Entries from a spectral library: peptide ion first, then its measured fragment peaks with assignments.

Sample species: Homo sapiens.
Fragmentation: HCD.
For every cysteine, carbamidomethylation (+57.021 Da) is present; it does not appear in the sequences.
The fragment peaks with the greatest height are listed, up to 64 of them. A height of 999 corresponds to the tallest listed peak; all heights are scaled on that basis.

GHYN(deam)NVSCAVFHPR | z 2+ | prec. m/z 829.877
195.0873=999 "b2"
131.0701=698
149.0806=582
167.0921=366 "a2"
129.0544=320
358.1505=261 "b3"
1301.6034=259 "y11"
205.1066=252
272.1712=241 "y2"
178.0608=226
223.1174=223
1464.6685=218 "y12"
973.4647=204 "y8"
1186.5774=190 "y10"
113.0598=157
241.1278=152
110.0714=143 "immonium H"
187.0960=125
279.1433=115
297.1539=115
101.0598=111
812.3577=100
1072.5375=100 "y9"
473.1762=95 "b4"
409.2322=89 "y3"
119.0703=87
315.1652=86
556.2990=80 "y4"
353.1805=72
122.0712=68
371.1903=66
886.4305=63 "y7"
389.2019=61
175.1186=54 "y1"
261.1328=53
340.1406=53 "b3-H2O"
150.0658=53
136.0755=51 "immonium Y"
732.8353=51 "y12++"
175.0958=50
725.3696=50
472.2768=45
427.2152=45
801.3685=42 "y13++"
655.3676=42 "y5"
618.3797=41
726.4026=41 "y6"
463.2369=41
820.9279=39
1284.5846=39 "y11-NH3"
571.3502=38
129.1023=36
169.0852=36
445.2298=36
454.2643=36
393.1377=36 "internal YN(deam)N"
587.2184=35 "b5"
686.2834=34 "b6"
821.3846=34
203.0906=34
517.3325=34
243.1223=34
193.1066=33
649.3181=33
Confidence: 99%

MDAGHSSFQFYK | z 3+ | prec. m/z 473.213
464.9606=999
136.0768=180 "immonium Y"
465.9561=177
120.0819=176 "immonium F"
556.2047=159
110.0725=158 "immonium H"
687.2456=152
906.4415=143 "y7"
147.1140=114 "y1"
474.9568=113
129.1033=104 "y1-H2O"
310.1788=103 "y2"
130.0874=82 "y1-NH3"
353.1595=81 "internal AGHS"
167.0828=70
819.4199=68
830.3488=62
457.2498=61 "y3"
214.1026=59
643.7984=59 "y11++"
977.4146=58
201.0708=51
195.0896=48
216.1250=43
464.6717=43
381.1531=42 "internal DAGH"
219.0811=39 "a2"
732.3785=38 "y5"
247.0762=35 "b2"
184.1094=35
446.9497=35
241.9894=34
242.0975=34
174.0595=33
468.1875=32
586.2859=31 "y10++"
175.1204=31
522.2563=31 "y8++"
266.1272=29 "internal AGH"
276.1362=28
820.4130=28
585.3085=25 "y4"
167.0947=24
322.1895=23
684.2766=22
812.3342=20
159.0780=14
232.1132=14
715.3295=13
499.1820=13
225.1003=13
292.1672=13 "y2-H2O"
568.2783=13 "y4-NH3"
635.2881=13 "y11-NH3++"
374.1239=12
862.3937=12
283.1463=12
1100.5258=12 "y9"
455.9627=12
550.7646=12 "y9++"
250.9899=11
305.1622=11
959.4024=11
818.2831=11
Confidence: 99%

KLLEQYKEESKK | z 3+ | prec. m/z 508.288
129.1029=999 "y1-H2O"
502.6155=818 "precursor-NH3+++"
697.8818=594 "y11++"
641.3417=470 "y10++"
147.1134=238 "y1"
689.3746=219 "y11-NH3++"
620.3267=197 "y5"
502.2843=186 "precursor-H2O+++"
688.8737=175 "b11++"
130.0868=164 "y1-NH3"
496.9414=143
496.6103=133
199.1808=122 "internal LL-CO"
197.1652=120
602.3193=112 "y5-H2O"
748.4319=109 "y6"
136.0767=102 "immonium Y"
497.0354=92
584.7988=87 "y9++"
448.9467=87
575.7940=85 "y9-H2O++"
501.6093=84
362.2421=84 "y3"
227.1769=76 "internal LL"
501.4370=75
492.5981=73
632.8391=73 "y10-NH3++"
225.1608=70 "b2-NH3"
511.2758=70 "y8-H2O++"
491.2862=67 "y4"
775.4457=67 "b6"
632.3380=66 "y10-H2O++"
490.5995=66
216.1355=64 "internal SK"
511.7681=63 "y8-NH3++"
624.8350=60 "b10++"
1248.6526=56 "b10"
490.4290=45
911.4937=39 "y7"
749.4232=38
346.9293=38
494.2619=37
680.8664=37 "b11-NH3++ 13C"
243.1358=36 "internal LE"
595.3511=36 "b5-NH3"
490.2641=36
501.2717=35
489.2670=35
680.3701=34 "b11-NH3++"
579.3041=34
364.9413=33
496.2649=33
503.7750=32
1022.4865=31
493.9256=30
492.7738=29
469.2722=29
1136.5978=29
912.4781=28
618.8341=28
496.7766=28
215.1402=28 "internal LE-CO"
1168.5841=27 "y9"
292.1674=27 "internal YK"
Confidence: 99%

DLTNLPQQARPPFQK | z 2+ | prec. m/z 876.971
1196.6499=999 "y10"
598.8304=242 "y10++"
616.3436=217 "y5"
557.2919=213 "b5"
426.1968=178 "b4-H2O"
1137.5955=178 "b10"
444.2072=149 "b4"
229.1177=124 "b2"
201.1224=122 "a2"
772.4428=93 "y6"
971.5493=88 "y8"
655.3676=82 "y11++"
843.4719=81 "y7"
216.0969=70 "internal TN"
868.4516=70 "precursor-NH3++"
1068.5564=67
330.1638=66 "b3"
540.2661=65 "b5-NH3"
529.2952=61 "a5"
312.1526=60 "b3-H2O"
762.9131=60 "y13++"
1179.6110=57 "y10-NH3"
804.3831=55
892.4102=54
1423.7812=50 "y12"
712.3852=30 "y12++"
581.3102=29 "internal PQQAR"
512.2702=27
539.2830=27 "b5-H2O"
200.1390=26 "internal NL-CO"
1099.6035=24 "y9"
747.3537=23
494.2493=23
1348.6741=22
226.1178=22 "internal PQ"
965.9468=22
1310.7542=22
427.1870=21 "b4-NH3"
185.0913=21
891.9044=21
354.1751=20 "internal PQQ"
754.3975=20 "y13-NH3++"
522.2593=19
1309.7094=19
329.1806=19 "internal LTN"
858.3823=18
120.0807=18 "immonium F"
228.1325=18 "internal NL"
674.8363=18
147.1128=17 "y1"
1046.1693=16
129.1016=16 "y1-H2O"
198.0869=15 "internal TN-H2O"
613.8499=15
540.9222=14
315.1992=14
175.1172=14
511.2832=14
130.0862=13 "y1-NH3"
338.1326=13
243.1088=13
488.2466=13
193.3341=12
327.1673=12
Confidence: 99%